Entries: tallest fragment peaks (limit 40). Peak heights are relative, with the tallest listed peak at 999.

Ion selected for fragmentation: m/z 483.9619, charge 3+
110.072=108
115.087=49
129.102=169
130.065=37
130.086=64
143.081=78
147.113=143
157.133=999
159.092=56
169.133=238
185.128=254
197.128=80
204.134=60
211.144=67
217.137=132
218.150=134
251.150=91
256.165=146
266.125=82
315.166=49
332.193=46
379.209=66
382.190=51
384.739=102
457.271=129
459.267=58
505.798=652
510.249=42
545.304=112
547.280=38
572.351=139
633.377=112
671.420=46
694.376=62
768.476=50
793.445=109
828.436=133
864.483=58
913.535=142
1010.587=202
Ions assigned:
ion	m/z
y1 +K	147.113
y2 +A	218.150
y8	913.535
y8 2+	457.271
y9 +P	1010.587
y9 2+	505.798
y12 2+ +AAL	633.377
b2 +AI	185.128
b3 +A	256.165
y1-H2O	129.102
y1-NH3	130.086
a2	157.133
int AA-CO	115.087
int AA	143.081
int LP	211.144
int PPKEEL	694.376
What it could be: {"AIAALPPKEELVAK": "90%"}
PTMs: none | Molecular formula: C67H116N16O19 | Precursor error: +2.5 ppm | Share of listed intensity explained: 63% | Cleavages seen: 6 of 13 | Measured neutral mass: 1448.864 Da | Order taken from the database: A1-I2, A4-L5, P7-V12

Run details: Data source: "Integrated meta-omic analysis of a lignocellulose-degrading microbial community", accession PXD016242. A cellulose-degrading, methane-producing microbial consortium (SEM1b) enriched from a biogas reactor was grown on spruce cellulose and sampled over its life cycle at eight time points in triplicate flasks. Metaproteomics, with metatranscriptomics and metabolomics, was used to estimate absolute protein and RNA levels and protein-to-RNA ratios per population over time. Sample details: organism: SEM1b microbial consortium (Ruminiclostridium thermocellum, Coprothermobacter proteolyticus, Methanothermobacter thermautotrophicus and others); material: cells from culture; medium: spruce cellulose medium; time: 13 h. Enzymatic digestion was performed using trypsin. Acquisition: HCD on Q Exactive.